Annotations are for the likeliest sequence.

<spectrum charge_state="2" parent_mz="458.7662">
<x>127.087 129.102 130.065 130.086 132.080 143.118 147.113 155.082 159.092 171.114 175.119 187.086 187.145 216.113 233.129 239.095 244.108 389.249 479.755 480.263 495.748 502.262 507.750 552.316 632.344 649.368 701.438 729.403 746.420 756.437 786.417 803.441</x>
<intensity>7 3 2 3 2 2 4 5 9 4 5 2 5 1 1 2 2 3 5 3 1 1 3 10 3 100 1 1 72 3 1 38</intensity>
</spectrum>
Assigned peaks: y_1 +R at 175.12 | y_3 +TL at 389.25 | y_4 +Y at 552.32 | y_5 +P at 649.37 | y_6 +P at 746.42 | y_7 +G at 803.44 | b_2 +IG at 171.11 | y_5-NH3 at 632.34 | y_7-NH3 at 786.42 | a_2 at 143.12 | int. GP-CO at 127.09 | int. GP at 155.08
Sequence: IGPPYTLR
P(correct): 0.99
Modifications: none
Formula: C43H69N11O11
Mass error: +0.0 ppm
Explained intensity: 82%
Backbone bonds with an ion: 6 of 7
Precursor neutral mass: 915.518 Da

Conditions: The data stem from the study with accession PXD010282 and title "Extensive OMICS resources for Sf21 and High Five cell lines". The study covers Spodoptera frugiperda and Trichoplusia ni. Sample details: strain: High Five; material: cells; extract: tryptic peptides, high pH reversed-phase prefractionated; method: MaxQuant Andromeda peak list, HCD FTMS. Proteins were proteolysed with trypsin. Note that fragments of known charge are reported as if singly charged.